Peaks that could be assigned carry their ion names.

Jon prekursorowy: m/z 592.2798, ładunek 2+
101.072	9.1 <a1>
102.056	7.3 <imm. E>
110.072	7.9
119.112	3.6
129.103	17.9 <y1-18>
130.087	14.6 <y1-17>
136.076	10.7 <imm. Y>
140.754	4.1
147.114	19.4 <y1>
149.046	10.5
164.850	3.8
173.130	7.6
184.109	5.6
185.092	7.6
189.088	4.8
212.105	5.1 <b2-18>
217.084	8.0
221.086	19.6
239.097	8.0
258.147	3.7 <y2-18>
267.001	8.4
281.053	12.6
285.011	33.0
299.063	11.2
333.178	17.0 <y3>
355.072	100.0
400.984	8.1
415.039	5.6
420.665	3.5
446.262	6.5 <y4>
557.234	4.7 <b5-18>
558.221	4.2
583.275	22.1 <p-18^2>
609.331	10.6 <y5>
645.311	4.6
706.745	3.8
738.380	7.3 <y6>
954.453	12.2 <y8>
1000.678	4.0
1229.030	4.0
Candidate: QTSEEYLGEK
Match probability: 0.99
Close rivals: n/a
Modifications: none
Calculated mass: 1182.5404 Da
Precursor mass error: +3.9 ppm
Bond coverage: 6 of 9
Protein's organism: Saccharomyces cerevisiae

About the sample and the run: Taxonomy: Saccharomyces cerevisiae. Conditions of this sample: material: mitochondria; genotype: fmp40 deletion; method: Orbitrap Exploris 480, DDA positive mode. Protease used: trypsin. Fragmentation used: HCD.